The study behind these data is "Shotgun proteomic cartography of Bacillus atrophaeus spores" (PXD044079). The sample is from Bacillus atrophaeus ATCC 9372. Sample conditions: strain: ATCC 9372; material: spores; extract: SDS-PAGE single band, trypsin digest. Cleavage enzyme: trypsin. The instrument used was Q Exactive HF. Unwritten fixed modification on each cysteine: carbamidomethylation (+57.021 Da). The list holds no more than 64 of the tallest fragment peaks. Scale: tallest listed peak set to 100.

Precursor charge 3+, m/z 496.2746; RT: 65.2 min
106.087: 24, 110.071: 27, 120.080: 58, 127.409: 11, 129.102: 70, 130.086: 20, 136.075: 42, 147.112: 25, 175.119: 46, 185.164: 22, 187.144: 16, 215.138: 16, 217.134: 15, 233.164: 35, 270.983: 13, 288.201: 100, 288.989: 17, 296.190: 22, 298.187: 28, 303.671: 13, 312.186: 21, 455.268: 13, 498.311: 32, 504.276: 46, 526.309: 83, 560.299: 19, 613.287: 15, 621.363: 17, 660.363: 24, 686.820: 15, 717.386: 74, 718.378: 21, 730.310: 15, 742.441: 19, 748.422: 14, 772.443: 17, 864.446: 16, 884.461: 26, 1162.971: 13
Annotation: 175.12: y1, 288.20: y2, 504.28: y4, 660.36: y6, 717.39: y7, 864.45: y8, 455.27: b4, 526.31: b5, 312.19: b6^2, 884.46: b9, 303.67: b6-NH3^2, 498.31: a5, 120.08: Imm-F
Proposed peptides:
1. LRGQAPFGGVTDIR 0.99
Mods: none
Error: -2.2 ppm
Explained intensity: 49%
Bonds covered: 9 of 13
Protein: Endonuclease MutS2 (mutS2, A0ABM5LZK9)
Taxon: Bacillus atrophaeus
Precursor neutral mass: 1485.802 Da
Residues whose order the peaks leave open: L1-Q4, T11-D12